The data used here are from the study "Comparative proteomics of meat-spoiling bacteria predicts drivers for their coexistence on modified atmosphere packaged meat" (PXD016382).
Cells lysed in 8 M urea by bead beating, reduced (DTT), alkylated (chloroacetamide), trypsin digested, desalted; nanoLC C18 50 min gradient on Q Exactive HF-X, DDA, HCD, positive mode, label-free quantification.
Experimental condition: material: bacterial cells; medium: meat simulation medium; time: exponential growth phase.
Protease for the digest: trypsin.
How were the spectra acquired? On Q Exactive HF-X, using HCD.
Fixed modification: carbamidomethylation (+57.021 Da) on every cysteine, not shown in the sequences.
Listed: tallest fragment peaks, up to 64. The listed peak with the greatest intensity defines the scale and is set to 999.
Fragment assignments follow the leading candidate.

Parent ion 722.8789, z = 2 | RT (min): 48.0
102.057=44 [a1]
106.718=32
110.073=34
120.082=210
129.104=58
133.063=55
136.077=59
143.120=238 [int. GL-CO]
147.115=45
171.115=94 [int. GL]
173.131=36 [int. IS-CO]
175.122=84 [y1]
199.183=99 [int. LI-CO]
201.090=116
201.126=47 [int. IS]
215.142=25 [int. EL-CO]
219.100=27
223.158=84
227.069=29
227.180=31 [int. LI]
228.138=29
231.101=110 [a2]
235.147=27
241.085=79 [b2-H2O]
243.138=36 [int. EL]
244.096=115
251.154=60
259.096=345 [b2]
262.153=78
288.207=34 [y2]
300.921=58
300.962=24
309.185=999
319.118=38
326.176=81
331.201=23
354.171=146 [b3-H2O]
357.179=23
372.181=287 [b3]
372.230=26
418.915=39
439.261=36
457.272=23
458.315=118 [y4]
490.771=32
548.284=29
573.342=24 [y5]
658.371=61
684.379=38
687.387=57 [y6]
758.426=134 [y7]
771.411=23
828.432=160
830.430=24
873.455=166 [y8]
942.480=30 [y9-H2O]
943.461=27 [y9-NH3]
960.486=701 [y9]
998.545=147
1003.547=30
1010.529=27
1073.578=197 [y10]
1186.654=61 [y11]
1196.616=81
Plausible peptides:
1) EELISDANDGLIR | 99%
Backbone bonds with an ion: 10 of 12
Protein's organism: Carnobacterium maltaromaticum
Residues the ladder does not order: G10-L11